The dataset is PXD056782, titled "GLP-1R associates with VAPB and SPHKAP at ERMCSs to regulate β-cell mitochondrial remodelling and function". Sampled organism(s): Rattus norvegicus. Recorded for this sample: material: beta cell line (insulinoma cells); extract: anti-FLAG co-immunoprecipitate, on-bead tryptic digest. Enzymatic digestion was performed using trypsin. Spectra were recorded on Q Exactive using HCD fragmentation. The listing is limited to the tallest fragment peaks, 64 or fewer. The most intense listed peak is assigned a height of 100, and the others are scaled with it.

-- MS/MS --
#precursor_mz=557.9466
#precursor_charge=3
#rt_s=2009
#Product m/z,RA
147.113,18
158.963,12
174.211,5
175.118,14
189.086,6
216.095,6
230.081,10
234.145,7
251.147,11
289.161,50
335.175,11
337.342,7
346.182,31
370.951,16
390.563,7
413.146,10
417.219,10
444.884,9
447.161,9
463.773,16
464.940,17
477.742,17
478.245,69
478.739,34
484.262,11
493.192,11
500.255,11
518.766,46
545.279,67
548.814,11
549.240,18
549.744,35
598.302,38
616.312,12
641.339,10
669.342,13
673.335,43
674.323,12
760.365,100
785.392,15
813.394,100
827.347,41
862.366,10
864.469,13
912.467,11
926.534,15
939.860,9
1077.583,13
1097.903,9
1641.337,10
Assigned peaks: 175.12 [y1 +R], 289.16 [y3 +GG], 346.18 [y4 +G], 417.22 [y5 +A], 545.28 [y7 +GA], 616.31 [y8 +A], 673.34 [y9 +G], 760.37 [y10 +S], 484.26 [b6], 598.30 [b8 +GG], 669.34 [b9 +A], 335.18 [b9^2], 813.39 [b11 +SG], 912.47 [b12 +V], 500.26 [b13^2 +S], 216.10 [int(GAS)]
Suggested sequence: R(me)GGGAAGGASGVSGAGAAGGGR [fair, 80%]
Precursor neutral mass: 1670.818 Da